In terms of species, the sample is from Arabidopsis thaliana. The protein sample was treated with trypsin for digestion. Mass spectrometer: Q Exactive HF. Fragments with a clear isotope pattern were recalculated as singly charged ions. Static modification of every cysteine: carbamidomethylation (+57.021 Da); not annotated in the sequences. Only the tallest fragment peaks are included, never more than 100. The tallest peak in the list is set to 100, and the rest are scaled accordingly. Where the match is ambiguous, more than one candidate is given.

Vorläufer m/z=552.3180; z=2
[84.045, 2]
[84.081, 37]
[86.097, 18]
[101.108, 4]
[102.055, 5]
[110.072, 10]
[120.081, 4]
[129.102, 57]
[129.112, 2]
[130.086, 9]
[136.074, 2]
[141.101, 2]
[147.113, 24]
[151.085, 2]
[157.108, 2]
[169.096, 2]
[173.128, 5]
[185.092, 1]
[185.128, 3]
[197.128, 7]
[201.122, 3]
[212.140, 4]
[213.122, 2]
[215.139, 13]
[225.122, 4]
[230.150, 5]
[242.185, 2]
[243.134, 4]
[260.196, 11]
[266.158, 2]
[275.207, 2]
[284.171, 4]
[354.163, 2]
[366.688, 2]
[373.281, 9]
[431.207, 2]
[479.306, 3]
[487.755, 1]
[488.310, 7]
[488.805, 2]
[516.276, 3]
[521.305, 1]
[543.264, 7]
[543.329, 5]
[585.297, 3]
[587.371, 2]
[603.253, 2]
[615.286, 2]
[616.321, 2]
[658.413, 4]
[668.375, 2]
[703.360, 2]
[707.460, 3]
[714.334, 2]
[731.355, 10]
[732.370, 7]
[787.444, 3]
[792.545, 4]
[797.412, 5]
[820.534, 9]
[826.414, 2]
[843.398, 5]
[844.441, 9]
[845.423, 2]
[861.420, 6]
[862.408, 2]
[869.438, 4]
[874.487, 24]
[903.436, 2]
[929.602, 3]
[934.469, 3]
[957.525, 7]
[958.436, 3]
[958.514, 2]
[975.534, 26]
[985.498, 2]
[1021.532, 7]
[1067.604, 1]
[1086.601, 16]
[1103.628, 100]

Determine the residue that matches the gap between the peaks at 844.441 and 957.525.
Gap of 113.084 observed, consistent with residue mass 113.084 for leucine or isoleucine (L/I).

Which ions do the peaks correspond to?
mz,ion
1103.628,p
129.102,y1-H2O
84.081,immonium K-NH3
975.534,y9
874.487,y8
147.113,y1
86.097,immonium L/I
260.196,y2
731.355,b7
844.441,b8
130.086,y1-NH3
373.281,y3
957.525,b9
488.310,y4
230.150,b2
102.055,immonium E
658.413,y6
212.140,b2-H2O
101.108,a1
84.045,immonium E-H2O
714.334,b7-NH3
213.122,b2-NH3
958.514,y9-NH3
242.185,y2-H2O
587.371,y5
703.360,a7

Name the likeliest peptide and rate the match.
KTSEAVDILK, probability 99%

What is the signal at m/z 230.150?
m/z 230.150 = b2; the first 2 residues (KT), charge 1+.

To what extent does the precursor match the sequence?
We calculate m/z 552.3190, so the error is -1.8 ppm.

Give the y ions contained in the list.
y1, y2, y3, y4, y5, y6, y8 and y9.